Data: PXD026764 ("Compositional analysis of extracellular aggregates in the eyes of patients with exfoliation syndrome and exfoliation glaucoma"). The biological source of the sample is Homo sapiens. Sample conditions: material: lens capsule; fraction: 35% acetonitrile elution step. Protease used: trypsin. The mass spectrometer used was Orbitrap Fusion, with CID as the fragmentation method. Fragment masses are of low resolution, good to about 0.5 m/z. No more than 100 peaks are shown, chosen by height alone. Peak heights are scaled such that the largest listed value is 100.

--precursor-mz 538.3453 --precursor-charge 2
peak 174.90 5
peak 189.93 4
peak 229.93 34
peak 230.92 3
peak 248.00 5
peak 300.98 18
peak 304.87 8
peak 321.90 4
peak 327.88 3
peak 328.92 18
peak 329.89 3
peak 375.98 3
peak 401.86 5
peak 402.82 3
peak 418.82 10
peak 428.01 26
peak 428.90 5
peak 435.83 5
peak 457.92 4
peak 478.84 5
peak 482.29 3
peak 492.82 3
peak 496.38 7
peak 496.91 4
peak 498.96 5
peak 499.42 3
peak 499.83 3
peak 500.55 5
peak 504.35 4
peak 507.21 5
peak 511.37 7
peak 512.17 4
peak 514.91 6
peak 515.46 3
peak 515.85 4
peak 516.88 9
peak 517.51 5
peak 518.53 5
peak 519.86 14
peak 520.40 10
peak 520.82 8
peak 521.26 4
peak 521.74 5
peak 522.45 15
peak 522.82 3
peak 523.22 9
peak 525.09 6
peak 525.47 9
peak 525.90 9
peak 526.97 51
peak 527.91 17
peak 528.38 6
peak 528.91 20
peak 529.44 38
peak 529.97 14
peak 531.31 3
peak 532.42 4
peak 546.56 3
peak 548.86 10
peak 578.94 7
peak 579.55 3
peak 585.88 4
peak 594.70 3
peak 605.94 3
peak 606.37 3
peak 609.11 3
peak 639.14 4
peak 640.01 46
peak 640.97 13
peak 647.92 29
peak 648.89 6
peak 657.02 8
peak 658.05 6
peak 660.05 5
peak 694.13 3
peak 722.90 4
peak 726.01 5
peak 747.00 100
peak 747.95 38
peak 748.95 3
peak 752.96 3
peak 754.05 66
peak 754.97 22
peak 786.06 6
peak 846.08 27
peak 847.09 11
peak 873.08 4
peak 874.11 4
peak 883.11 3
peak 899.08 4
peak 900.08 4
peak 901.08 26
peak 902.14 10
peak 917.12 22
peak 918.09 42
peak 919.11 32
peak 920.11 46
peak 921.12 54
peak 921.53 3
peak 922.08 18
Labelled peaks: 300.98 a1, 304.87 y2-NH3, 321.90 y2, 328.92 b1, 418.82 y3-NH3, 428.01 b2, 428.90 b2 M+1, 435.83 y3, 498.96 a3, 526.97 b3, 527.91 b3 M+1, 529.44 p-H2O++, 548.86 y4, 640.01 b4, 640.97 b4 M+1, 647.92 y5, 648.89 y5 M+1, 747.00 y6, 747.95 y6 M+1, 754.05 b5, 754.97 b5 M+1, 883.11 b6-H2O, 901.08 b6, 902.14 b6 M+1
Proposed peptides:
1. [+229.1629]-VVVLNFR [probable]
Modifications: a TMT 6/10/11-plex tag on the N-terminus; Molecular formula: C48[13C]4H87N12[15N]O11; Calculated monoisotopic mass: 1074.6753 Da; Explained intensity: 47%; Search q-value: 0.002; Neutral mass: 1074.676 Da; Order not shown by the fragments: none